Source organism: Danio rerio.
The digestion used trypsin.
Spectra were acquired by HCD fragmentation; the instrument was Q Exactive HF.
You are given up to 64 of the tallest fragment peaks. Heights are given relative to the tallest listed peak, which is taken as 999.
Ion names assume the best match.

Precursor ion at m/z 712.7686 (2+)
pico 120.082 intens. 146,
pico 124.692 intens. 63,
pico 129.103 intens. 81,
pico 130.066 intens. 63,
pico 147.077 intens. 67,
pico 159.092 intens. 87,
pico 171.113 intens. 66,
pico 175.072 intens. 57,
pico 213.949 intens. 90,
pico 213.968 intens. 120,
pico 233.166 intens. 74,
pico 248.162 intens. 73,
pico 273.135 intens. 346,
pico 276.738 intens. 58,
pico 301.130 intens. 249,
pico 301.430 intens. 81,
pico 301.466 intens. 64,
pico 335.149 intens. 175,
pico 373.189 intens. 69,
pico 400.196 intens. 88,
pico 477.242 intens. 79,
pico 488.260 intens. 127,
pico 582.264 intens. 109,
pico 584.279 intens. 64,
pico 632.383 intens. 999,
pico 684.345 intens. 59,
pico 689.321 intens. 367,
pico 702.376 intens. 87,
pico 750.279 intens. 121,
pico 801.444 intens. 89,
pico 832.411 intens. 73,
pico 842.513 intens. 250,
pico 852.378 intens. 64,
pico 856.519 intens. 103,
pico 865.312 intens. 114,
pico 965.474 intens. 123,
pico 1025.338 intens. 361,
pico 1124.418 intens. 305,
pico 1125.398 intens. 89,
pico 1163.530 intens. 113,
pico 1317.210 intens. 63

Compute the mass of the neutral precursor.
1423.523 Da [(m/z − 1.00728) × 2].

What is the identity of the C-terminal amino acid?
Arginine, written R.

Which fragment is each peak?
| m/z | ion |
|---|---|
| 335.15 | y2 |
| 750.28 | y6 |
| 865.31 | y7 |
| 1025.34 | y8 |
| 1124.42 | y9 |
| 301.13 | b2 |
| 400.20 | b3 |
| 273.14 | a2 |
| 159.09 | imm. W |

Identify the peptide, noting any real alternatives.
NWVC[Carbamidomethyl]DGENDC[Carbamidomethyl]R
Certainty: 99%
Further peaks fit a co-eluting peptide: DSEGALYPDGTSGR (2+, m/z 712.82): y5 477.24, y7 689.32, y8 852.38, y9 965.47